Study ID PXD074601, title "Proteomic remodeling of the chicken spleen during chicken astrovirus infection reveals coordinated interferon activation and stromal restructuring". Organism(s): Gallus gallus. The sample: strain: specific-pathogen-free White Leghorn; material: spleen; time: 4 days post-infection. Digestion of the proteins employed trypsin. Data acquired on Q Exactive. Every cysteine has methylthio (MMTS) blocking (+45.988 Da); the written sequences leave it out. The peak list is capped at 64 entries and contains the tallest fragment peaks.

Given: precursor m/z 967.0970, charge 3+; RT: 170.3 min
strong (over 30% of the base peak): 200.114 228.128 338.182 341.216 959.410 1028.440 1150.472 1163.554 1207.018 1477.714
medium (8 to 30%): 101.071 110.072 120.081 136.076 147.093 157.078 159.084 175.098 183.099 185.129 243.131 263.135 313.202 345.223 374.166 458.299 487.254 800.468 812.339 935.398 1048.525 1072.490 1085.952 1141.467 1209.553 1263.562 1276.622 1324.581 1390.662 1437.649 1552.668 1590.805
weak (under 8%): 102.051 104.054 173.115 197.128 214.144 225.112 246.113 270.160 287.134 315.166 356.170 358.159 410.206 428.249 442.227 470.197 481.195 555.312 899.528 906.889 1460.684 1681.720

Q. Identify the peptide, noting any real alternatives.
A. SSAQLLEDWGMEDIDHIFTEEDYR
Confidence: very strong
Lower-ranked matches: none close

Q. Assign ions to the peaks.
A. y2 338.182, y6 812.339, y7 959.410, y8 1072.490, y9 1209.553, y10 1324.581, y11 1437.649, y12 1552.668, y13 1681.720, y14 2+ 906.889, y15 2+ 935.398, y16 2+ 1028.440, y17 2+ 1085.952, y18 2+ 1150.472, y19 2+ 1207.018, y20 2+ 1263.562, b4 374.166, b5 487.254, y18-H2O 2+ 1141.467, internal-SAQ 287.134, internal-LED 358.159, imm Q 101.071, imm M 104.054, imm H 110.072, imm F 120.081, imm Y 136.076